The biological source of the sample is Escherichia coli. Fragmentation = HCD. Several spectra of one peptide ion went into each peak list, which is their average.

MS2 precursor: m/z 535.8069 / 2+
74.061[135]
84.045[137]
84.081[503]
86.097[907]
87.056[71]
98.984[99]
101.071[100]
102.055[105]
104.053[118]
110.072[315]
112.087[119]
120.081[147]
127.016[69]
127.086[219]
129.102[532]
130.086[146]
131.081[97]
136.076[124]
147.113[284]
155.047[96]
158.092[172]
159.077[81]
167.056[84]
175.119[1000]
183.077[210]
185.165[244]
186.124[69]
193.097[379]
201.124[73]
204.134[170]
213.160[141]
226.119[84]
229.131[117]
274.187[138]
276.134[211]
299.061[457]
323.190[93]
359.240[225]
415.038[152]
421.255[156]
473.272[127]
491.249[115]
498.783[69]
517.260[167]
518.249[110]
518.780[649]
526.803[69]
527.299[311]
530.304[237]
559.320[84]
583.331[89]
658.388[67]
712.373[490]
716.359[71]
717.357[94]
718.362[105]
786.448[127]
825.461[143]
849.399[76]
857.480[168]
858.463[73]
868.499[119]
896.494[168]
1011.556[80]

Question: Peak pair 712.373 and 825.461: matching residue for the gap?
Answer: A residue mass of 113.084, that of leucine or isoleucine (L/I), matches the observed gap of 113.088.

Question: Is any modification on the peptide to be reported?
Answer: Yes, carbamidomethylation on the N-terminus.

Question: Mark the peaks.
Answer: 175.119: y1 | 359.240: y3 | 559.320: y5 | 658.388: y6 | 786.448: y7 | 857.480: y8 | 583.331: b5 | 712.373: b6 | 825.461: b7 | 896.494: b8 | 158.092: y1-NH3 | 229.131: y2-NH3 | 868.499: a8 | 526.803: p-H2O++ | 527.299: p-NH3++ | 84.045: imm. E-H2O | 86.097: imm. L/I | 101.071: imm. Q | 102.055: imm. E | 112.087: imm. R-NH3

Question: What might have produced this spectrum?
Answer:
1. [Carbamidomethyl]-RAQVAELAR: very high